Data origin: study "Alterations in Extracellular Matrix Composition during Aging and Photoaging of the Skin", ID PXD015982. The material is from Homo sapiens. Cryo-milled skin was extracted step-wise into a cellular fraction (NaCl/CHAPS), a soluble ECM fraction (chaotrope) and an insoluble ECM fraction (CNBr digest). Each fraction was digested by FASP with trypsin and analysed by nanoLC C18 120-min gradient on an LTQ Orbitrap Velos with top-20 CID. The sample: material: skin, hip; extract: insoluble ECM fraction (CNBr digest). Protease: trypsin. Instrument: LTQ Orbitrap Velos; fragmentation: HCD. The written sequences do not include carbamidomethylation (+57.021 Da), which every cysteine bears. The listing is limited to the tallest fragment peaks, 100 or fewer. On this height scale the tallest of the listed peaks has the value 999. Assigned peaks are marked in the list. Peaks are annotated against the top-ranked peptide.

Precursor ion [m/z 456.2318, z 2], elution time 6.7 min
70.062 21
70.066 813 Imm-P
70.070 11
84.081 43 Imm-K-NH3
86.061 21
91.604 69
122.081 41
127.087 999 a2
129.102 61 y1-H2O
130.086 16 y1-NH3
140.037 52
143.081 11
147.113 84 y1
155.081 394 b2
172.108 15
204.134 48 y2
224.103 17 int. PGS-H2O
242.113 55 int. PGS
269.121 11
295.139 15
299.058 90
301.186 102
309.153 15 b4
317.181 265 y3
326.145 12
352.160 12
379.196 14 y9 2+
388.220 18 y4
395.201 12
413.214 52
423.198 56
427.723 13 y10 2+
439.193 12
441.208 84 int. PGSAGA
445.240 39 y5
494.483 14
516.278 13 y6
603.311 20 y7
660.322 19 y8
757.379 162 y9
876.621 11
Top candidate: GPPGSAGAP(ox)GK
Conf.: 75%
Neutral mass: 910.449 Da